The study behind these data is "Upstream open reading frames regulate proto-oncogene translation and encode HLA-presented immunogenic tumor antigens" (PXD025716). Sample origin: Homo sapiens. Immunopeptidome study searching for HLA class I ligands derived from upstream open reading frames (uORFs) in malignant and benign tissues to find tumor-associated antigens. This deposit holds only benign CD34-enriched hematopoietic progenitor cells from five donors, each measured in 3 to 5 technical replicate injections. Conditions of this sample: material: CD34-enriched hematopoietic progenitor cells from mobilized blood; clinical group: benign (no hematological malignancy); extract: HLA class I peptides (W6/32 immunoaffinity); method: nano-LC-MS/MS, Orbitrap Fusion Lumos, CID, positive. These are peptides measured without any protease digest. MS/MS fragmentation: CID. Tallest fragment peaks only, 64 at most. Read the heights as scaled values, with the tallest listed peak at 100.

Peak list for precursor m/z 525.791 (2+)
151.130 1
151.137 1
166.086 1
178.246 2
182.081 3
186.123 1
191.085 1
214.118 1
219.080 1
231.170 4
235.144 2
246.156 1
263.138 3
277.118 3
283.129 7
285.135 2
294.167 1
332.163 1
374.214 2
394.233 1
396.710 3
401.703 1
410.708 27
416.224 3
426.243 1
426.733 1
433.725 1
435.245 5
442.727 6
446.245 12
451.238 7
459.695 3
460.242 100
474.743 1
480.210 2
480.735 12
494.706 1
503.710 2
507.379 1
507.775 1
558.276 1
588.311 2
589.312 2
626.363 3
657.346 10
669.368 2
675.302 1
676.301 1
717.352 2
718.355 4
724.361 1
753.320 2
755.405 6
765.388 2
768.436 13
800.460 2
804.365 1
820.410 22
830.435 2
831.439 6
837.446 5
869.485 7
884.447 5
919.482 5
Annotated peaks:
231.170 → y2 +VL
394.233 → y3 +Y
294.167 → b2 +HR
558.276 → b4 +TY
657.346 → b5 +V
820.410 → b6 +Y
410.708 → b6^2
919.482 → b7 +V
460.242 → b7^2
401.703 → b6-H2O^2
451.238 → b7-H2O^2
235.144 → internal-YV-CO
263.138 → internal-YV
Interpretation: HRTYVYVL
Confidence in the match: 99%
Competing matches: none
Calculated mass: 1049.5658 Da; Matched intensity: 55%; Backbone bonds with an ion: 5 of 7; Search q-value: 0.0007
Probable second peptide in the scan: SMLEDVQRA/2 at m/z 524.76, with b2 219.080, y2 246.156, b3 332.163, y3 374.214, y5 588.311, b6 675.302, y6 717.352, y7 830.435